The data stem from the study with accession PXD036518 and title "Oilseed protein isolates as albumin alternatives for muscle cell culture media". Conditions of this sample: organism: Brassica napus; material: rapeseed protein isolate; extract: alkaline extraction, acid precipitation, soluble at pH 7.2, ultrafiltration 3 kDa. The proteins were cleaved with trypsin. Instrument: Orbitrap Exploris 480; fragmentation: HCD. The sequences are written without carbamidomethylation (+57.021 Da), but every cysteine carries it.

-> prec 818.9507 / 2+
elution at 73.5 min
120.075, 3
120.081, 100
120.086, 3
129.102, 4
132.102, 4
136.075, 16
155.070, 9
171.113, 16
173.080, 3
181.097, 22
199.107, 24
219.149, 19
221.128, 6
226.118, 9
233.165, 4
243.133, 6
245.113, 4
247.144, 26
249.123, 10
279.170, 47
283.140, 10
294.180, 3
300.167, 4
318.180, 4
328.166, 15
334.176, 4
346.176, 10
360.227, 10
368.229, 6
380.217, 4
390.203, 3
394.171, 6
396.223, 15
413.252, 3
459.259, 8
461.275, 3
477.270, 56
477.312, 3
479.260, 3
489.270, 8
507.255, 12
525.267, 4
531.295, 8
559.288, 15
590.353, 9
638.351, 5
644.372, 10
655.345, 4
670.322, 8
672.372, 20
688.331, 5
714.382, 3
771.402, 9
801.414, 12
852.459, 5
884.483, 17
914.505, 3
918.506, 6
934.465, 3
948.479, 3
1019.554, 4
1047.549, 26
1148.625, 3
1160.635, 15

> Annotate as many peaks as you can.
120.081	F immonium
132.102	y1+
136.075	Y immonium
171.113	internal-GL
181.097	internal-PT-H2O
199.107	internal-PT
219.149	a2+
221.128	internal-TF-CO
226.118	internal-PQ
243.133	internal-IE
247.144	b2+
249.123	internal-TF
279.170	y2+
283.140	internal-PQG
328.166	internal-PTF-H2O
334.176	internal-GLY
346.176	internal-PTF
360.227	b3+
380.217	y3+
396.223	internal-PQGL
459.259	y4-H2O+
461.275	a4+
477.270	y4+
489.270	b4+
559.288	internal-PQGLY
590.353	y5+
672.372	internal-PQGLYL
714.382	b6+
771.402	b7+
884.483	b8+
1019.554	a9+
1047.549	b9+
1148.625	y10+
1160.635	b10+

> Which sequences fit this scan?
FVIEPQGLYLPTFL, 0.99

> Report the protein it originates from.
Cruciferin CRU4 (CRU4, P33522, Brassica napus), residues 70 to 83; it is shared, with other genes numbering 5.

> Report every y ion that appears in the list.
y1, y2, y3, y4, y5 and y10.

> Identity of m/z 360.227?
Assignment for m/z 360.227: b3+, i.e. the first 3 residues (FVI), charge 1+.